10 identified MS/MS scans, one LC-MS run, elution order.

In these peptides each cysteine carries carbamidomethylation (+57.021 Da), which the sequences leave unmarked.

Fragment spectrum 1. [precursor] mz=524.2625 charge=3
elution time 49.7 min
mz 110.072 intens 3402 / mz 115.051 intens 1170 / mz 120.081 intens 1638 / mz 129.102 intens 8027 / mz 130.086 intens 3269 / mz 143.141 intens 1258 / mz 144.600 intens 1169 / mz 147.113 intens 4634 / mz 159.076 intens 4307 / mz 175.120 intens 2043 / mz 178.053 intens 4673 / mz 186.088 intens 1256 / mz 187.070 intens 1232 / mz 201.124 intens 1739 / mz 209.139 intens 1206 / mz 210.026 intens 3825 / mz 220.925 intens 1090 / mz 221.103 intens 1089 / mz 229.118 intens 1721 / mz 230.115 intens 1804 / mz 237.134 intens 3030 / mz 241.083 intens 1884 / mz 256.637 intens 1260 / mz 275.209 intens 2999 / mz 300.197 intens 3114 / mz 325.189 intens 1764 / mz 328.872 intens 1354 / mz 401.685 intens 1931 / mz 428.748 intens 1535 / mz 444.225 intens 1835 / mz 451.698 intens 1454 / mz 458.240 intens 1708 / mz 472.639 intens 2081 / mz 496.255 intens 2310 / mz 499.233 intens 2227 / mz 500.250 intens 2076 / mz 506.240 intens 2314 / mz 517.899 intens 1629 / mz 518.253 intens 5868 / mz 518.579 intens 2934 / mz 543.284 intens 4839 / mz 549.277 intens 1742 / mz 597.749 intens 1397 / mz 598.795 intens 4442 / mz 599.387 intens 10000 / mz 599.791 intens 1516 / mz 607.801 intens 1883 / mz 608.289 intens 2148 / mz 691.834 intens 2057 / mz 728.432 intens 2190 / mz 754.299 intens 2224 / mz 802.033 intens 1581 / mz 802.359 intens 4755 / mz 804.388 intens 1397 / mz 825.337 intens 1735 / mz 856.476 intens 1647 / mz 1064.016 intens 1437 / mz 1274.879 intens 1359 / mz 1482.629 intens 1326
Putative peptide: QEVEGGDGAEPQVKK
How sure: 0.99
Identified fragments:
599.387: y(5)
129.102: y(1)-H2O
518.253: parent-H2O^3
543.284: y(11)^2
147.113: y(1)
598.795: y(12)-H2O^2
130.086: y(1)-NH3
300.197: y(5)^2
275.209: y(2)
518.579: parent-NH3^3
754.299: b(8)-H2O
728.432: y(6)
241.083: b(2)-NH3
607.801: y(12)^2
230.115: a(2)
325.189: int. PQV
825.337: b(9)-H2O
428.748: y(8)^2

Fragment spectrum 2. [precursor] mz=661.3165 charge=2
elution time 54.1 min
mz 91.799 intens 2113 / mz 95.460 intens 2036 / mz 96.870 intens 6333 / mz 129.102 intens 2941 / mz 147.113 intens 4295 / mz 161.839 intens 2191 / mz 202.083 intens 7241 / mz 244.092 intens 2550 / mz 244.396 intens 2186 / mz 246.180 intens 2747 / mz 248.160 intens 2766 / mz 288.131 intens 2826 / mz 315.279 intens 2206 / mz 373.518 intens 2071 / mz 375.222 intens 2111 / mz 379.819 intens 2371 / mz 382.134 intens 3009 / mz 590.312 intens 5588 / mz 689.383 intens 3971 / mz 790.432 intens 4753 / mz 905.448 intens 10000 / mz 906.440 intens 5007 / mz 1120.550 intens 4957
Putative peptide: SNSQDTVTNEVK
How sure: 0.99
Identified fragments:
905.448: y(8)
202.083: b(2)
590.312: y(5)
1120.550: y(10)
790.432: y(7)
147.113: y(1)
689.383: y(6)
129.102: y(1)-H2O
246.180: y(2)
244.092: int. QD
375.222: y(3)

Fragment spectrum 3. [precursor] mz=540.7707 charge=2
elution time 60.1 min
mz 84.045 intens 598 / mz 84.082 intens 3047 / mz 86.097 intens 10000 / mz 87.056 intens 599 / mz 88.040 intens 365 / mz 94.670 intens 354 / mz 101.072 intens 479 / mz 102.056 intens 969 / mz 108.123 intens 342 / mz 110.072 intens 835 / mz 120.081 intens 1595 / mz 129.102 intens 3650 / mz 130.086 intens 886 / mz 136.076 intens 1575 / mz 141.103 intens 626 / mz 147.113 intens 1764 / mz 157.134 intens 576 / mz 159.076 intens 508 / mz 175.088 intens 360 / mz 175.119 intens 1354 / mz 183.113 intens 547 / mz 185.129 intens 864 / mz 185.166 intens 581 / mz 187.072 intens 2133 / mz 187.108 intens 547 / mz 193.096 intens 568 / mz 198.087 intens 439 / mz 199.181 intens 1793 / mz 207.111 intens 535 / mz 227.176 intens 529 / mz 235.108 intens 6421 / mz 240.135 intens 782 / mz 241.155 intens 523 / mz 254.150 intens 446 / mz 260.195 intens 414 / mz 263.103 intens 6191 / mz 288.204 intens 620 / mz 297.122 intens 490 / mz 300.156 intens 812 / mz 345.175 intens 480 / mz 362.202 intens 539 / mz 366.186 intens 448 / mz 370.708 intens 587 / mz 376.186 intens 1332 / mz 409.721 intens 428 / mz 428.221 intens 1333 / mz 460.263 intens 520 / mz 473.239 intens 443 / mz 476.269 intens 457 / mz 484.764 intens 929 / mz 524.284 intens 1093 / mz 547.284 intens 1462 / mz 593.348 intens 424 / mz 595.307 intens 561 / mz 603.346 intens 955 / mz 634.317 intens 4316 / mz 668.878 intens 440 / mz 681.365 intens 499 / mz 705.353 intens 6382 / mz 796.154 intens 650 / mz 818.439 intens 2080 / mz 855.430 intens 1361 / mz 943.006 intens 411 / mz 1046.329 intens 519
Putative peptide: DFIASGQQSK
How sure: 0.99
Identified fragments:
86.097: imm L/I
235.108: a(2)
705.353: y(7)
263.103: b(2)
634.317: y(6)
129.102: y(1)-H2O
84.082: imm K-NH3
818.439: y(8)
147.113: y(1)
120.081: imm F
547.284: y(5)
376.186: b(3)
130.086: y(1)-NH3
185.129: int. IA
84.045: imm Q-NH3
157.134: int. IA-CO
362.202: y(3)
159.076: int. AS
345.175: y(3)-NH3
101.072: imm Q
473.239: y(4)-NH3
409.721: y(8)^2
88.040: a(1)

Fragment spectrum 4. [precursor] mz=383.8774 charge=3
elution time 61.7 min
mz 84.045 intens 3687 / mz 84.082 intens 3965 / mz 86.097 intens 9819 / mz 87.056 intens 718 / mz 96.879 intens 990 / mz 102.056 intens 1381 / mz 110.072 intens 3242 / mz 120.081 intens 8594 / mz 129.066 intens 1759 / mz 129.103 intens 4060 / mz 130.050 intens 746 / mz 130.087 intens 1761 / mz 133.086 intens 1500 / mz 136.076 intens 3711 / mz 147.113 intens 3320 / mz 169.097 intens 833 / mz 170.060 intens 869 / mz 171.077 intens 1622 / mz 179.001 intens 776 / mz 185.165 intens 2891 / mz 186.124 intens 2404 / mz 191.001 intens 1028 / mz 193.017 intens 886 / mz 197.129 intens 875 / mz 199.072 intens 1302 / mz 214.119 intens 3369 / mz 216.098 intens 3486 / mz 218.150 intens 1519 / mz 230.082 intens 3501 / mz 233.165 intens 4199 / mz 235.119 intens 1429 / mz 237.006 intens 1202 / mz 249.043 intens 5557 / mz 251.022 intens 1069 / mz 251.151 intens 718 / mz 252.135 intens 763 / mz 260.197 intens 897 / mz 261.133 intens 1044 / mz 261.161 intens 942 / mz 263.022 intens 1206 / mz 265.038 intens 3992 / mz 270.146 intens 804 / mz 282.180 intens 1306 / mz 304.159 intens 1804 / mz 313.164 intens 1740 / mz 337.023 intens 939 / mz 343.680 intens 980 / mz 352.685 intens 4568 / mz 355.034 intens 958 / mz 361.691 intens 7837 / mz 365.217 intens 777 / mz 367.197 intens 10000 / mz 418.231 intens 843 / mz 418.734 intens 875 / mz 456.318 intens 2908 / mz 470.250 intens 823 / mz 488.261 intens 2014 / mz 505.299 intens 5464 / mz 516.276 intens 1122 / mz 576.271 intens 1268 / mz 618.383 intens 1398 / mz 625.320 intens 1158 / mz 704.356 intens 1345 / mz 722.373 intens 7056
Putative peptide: TNVIPHGFHK
How sure: 0.99
Identified fragments:
86.097: imm L/I
120.081: imm F
361.691: y(6)^2
722.373: y(6)
129.103: y(1)-H2O
84.082: imm K-NH3
216.098: b(2)
147.113: y(1)
110.072: imm H
488.261: y(4)
130.087: y(1)-NH3
313.164: y(5)^2
199.072: b(2)-NH3
576.271: int. PHGFH
625.320: y(5)
516.276: y(9)-NH3^2
418.734: y(7)^2 M+1
418.231: y(7)^2
470.250: y(4)-H2O
87.056: imm N

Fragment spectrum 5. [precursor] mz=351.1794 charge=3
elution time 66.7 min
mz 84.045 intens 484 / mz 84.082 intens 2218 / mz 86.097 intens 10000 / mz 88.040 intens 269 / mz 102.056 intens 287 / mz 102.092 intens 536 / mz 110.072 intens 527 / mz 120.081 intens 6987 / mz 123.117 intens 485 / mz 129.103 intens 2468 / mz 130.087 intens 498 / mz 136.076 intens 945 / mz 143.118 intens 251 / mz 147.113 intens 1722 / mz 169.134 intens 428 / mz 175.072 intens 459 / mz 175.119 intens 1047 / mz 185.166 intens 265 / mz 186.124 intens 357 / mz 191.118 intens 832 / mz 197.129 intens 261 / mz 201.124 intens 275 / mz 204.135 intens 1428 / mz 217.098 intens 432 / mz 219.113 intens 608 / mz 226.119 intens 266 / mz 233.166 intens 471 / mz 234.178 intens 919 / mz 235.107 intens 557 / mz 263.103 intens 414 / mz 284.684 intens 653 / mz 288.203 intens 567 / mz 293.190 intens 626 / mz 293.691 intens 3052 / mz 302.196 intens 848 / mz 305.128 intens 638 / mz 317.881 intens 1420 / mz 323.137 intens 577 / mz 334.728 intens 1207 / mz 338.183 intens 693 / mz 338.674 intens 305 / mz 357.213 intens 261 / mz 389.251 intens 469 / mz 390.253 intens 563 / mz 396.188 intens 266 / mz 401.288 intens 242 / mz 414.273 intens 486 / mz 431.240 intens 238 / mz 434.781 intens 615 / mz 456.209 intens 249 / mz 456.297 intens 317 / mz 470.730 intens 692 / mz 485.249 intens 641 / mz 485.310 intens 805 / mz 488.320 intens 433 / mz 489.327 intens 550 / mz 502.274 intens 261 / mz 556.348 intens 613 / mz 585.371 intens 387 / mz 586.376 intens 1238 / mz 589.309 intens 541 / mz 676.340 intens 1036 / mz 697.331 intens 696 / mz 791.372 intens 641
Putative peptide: IFDSSAHFK
How sure: 0.99
Identified fragments:
86.097: imm L/I
120.081: imm F
129.103: y(1)-H2O
84.082: imm K-NH3
147.113: y(1)
676.340: y(6)
791.372: y(7)
485.249: y(4)-NH3
235.107: int. FD-CO
589.309: y(5)
110.072: imm H
130.087: y(1)-NH3
233.166: a(2)
175.072: int. SS
263.103: int. FD
338.674: y(6)^2
88.040: imm D
226.119: y(6)^3
396.188: y(7)^2
502.274: y(4)
431.240: y(3)

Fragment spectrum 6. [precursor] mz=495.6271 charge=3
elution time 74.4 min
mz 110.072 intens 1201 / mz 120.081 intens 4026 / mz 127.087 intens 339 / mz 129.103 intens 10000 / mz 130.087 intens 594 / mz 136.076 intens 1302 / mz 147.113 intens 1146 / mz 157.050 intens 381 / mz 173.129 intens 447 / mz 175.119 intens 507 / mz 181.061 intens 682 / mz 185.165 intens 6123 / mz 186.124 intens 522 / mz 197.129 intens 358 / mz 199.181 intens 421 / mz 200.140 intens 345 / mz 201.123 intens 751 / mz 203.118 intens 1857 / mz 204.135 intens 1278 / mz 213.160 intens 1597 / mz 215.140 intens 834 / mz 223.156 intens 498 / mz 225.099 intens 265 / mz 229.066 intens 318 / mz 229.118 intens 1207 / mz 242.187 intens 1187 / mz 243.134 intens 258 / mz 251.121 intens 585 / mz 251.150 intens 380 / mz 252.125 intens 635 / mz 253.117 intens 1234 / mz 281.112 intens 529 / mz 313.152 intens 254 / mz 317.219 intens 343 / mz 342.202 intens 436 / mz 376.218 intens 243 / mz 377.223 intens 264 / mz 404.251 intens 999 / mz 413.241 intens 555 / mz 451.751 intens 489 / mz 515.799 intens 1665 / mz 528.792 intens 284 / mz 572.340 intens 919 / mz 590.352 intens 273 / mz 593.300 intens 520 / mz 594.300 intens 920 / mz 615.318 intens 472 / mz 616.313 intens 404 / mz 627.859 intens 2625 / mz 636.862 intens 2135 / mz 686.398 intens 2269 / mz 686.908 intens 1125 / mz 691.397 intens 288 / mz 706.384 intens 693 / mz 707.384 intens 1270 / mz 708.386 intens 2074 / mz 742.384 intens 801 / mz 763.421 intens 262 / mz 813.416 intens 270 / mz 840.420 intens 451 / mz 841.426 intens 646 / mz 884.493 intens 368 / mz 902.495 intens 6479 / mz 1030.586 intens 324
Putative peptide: IVELKPNTSVSLGK
How sure: 0.99
Identified fragments:
129.103: y(1)-H2O
902.495: y(9)
185.165: a(2)
627.859: y(12)-H2O^2
686.398: y(13)^2
636.862: y(12)^2
515.799: y(10)^2
213.160: b(2)
204.135: y(2)
229.118: int. VE
242.187: int. LK
147.113: y(1)
404.251: y(4)
572.340: y(11)^2
215.140: int. EL-CO
201.123: int. SL
130.087: y(1)-NH3
186.124: y(2)-H2O
451.751: y(9)^2
173.129: int. SL-CO
342.202: b(3)
317.219: y(3)
1030.586: y(10)
691.397: y(7)
590.352: y(6)
243.134: int. EL
313.152: int. PNT

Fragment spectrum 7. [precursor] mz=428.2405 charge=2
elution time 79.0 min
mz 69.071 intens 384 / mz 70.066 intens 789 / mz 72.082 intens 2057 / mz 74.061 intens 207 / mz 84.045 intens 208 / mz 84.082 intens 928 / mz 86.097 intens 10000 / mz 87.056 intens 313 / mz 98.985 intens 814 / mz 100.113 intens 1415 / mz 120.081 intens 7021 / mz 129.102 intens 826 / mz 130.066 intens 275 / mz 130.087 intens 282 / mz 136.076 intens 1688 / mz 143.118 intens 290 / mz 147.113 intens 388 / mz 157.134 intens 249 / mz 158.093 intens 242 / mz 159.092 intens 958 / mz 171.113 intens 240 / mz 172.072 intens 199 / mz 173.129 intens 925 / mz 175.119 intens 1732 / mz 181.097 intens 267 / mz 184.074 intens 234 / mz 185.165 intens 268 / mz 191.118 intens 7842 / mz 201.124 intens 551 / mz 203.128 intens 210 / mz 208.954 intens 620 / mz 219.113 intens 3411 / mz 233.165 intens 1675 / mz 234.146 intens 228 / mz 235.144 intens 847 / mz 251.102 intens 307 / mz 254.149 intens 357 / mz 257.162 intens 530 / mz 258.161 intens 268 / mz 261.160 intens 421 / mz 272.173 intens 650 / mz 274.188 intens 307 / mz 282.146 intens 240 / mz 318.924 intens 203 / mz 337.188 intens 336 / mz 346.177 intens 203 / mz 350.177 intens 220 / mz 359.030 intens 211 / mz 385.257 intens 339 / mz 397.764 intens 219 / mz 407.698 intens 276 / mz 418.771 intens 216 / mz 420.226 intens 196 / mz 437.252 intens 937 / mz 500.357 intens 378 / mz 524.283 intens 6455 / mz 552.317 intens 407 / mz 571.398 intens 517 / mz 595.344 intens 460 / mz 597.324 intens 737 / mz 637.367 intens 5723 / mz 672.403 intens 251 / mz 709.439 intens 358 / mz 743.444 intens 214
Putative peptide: AFISYVR
How sure: 0.99
Identified fragments:
86.097: imm L/I
191.118: a(2)
120.081: imm F
524.283: y(4)
637.367: y(5)
219.113: b(2)
72.082: imm V
175.119: y(1)
136.076: imm Y
233.165: int. FI-CO
437.252: y(3)
173.129: int. IS-CO
201.124: int. IS
257.162: y(2)-NH3
261.160: int. FI
251.102: int. SY
274.188: y(2)
158.093: y(1)-NH3
420.226: y(3)-NH3

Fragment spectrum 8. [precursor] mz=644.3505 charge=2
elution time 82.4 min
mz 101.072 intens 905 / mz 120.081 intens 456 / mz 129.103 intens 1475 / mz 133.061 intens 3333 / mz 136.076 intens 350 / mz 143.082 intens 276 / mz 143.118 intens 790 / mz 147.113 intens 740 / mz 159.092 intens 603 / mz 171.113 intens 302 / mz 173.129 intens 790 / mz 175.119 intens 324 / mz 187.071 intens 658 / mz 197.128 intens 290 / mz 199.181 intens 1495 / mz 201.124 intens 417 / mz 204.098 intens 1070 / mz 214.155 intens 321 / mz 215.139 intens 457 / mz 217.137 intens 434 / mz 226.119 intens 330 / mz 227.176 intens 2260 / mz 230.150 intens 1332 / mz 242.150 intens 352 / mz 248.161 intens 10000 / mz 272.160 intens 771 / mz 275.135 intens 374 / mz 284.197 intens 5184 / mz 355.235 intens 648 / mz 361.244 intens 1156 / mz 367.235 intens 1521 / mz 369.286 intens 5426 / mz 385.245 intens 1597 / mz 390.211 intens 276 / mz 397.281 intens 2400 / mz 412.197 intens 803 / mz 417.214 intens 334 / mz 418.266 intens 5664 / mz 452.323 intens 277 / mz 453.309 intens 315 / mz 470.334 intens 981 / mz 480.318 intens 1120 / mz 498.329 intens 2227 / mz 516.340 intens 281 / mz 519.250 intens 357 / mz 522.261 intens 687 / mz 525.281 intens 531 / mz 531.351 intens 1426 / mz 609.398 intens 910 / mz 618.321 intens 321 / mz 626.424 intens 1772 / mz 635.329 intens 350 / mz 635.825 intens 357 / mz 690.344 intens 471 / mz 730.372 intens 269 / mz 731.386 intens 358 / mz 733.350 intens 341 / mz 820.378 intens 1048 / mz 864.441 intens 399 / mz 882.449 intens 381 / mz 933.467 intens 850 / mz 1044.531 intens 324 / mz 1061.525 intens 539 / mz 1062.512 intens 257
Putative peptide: LLQLSDVESQR
How sure: 0.90
Identified fragments:
227.176: b(2)
199.181: a(2)
820.378: y(7)
101.072: imm Q
933.467: y(8)
522.261: y(9)-H2O^2
355.235: b(3)
1061.525: y(9)
519.250: y(4)
733.350: y(6)
175.119: y(1)
618.321: y(5)
390.211: y(3)

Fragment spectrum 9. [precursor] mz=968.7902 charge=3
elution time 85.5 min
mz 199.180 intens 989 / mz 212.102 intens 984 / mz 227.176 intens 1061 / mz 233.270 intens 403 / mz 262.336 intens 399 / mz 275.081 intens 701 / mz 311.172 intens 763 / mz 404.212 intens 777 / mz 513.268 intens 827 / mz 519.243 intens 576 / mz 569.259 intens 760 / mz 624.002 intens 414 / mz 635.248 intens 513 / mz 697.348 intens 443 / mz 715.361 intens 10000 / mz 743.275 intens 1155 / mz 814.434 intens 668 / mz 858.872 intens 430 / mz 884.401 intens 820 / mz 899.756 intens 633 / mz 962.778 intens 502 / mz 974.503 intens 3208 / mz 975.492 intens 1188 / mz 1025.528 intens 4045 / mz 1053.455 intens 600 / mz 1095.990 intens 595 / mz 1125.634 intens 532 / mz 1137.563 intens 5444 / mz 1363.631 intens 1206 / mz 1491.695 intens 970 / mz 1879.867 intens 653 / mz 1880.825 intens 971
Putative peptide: LLVDDRFDYPEQNCNPNVPVDQEK
How sure: 0.90
Identified fragments:
715.361: y(6)
1137.563: b(9)
1025.528: y(9)
974.503: b(8)
1363.631: b(11)
743.275: int. PEQNCN
227.176: b(2)
199.180: a(2)
212.102: int. NP
1491.695: b(12)
513.268: y(9)^2
884.401: y(15)^2
404.212: y(3)
311.172: int. PNV
569.259: int. PVDQE
275.081: int. NC
814.434: y(7)
519.243: y(4)
962.778: parent-H2O^3
697.348: y(6)-H2O

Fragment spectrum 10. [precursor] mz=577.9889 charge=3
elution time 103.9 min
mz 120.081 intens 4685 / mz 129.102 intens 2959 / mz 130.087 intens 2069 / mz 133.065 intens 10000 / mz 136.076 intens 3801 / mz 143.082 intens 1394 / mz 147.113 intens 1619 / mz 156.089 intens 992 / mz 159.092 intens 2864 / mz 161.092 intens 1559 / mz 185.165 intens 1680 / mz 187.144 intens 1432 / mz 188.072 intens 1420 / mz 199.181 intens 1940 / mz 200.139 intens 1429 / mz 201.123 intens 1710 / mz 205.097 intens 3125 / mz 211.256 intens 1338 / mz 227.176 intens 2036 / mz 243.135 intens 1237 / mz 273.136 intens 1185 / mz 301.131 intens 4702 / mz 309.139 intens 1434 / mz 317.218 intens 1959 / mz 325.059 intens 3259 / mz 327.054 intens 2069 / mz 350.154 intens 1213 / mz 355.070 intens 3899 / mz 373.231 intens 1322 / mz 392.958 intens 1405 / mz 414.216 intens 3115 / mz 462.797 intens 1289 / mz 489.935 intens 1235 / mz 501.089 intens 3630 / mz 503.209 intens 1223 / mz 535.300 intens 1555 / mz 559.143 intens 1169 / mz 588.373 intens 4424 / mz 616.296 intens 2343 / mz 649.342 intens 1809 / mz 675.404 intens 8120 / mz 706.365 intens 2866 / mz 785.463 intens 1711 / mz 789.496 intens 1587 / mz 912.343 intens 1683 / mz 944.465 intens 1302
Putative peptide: STGQEIITNLSTVAGLK
How sure: 0.90
Identified fragments:
675.404: y(7)
588.373: y(6)
129.102: y(1)-H2O
616.296: b(6)
130.087: y(1)-NH3
317.218: y(3)
147.113: y(1)
161.092: a(2)
944.465: b(9)
503.209: b(5)

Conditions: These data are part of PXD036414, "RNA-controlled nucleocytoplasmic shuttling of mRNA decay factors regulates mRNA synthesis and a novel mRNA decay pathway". The sample comes from Saccharomyces cerevisiae. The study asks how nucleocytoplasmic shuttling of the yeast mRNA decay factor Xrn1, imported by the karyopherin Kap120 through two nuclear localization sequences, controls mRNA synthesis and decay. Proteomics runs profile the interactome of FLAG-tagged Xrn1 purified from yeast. Recorded for this sample: treatment: anti-FLAG pull-down (bait Xrn1-FLAG); extract: SDS-PAGE in-gel tryptic digest. Digestion was done with trypsin. Peptides were fragmented with HCD and the spectra were recorded on Q Exactive.